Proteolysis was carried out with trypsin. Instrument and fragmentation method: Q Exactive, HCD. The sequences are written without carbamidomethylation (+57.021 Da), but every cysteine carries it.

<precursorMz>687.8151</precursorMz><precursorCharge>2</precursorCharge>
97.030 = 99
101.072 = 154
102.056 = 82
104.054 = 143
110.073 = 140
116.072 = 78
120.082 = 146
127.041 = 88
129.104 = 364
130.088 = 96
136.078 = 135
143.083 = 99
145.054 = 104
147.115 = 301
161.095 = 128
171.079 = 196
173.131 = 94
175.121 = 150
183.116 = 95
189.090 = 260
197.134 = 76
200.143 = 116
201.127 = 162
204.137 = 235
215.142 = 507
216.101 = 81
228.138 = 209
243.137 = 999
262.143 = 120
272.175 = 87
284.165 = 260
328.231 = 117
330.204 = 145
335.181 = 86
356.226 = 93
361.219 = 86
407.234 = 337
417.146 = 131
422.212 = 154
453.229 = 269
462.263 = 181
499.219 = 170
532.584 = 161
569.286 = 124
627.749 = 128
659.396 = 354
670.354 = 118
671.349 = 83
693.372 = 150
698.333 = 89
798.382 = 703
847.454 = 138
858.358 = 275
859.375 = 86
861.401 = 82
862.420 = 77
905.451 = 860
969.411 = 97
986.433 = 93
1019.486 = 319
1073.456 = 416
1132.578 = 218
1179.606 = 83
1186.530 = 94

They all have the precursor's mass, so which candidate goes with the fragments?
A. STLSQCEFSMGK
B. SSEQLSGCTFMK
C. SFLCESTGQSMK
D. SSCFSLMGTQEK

Choice A (STLSQCEFSMGK).

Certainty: high, 99%
Peaks accounted for:
  147.115 y1
  204.137 y2
  335.181 y3
  422.212 y4
  569.286 y5
  698.333 y6
  858.358 y7
  986.433 y8
  1073.456 y9
  1186.530 y10
  189.090 b2
  129.104 y1-H2O
  130.088 y1-NH3
  171.079 b2-H2O
  284.165 b3-H2O
  161.095 a2
  101.072 Imm-Q
  102.056 Imm-E
  104.054 Imm-M
  120.082 Imm-F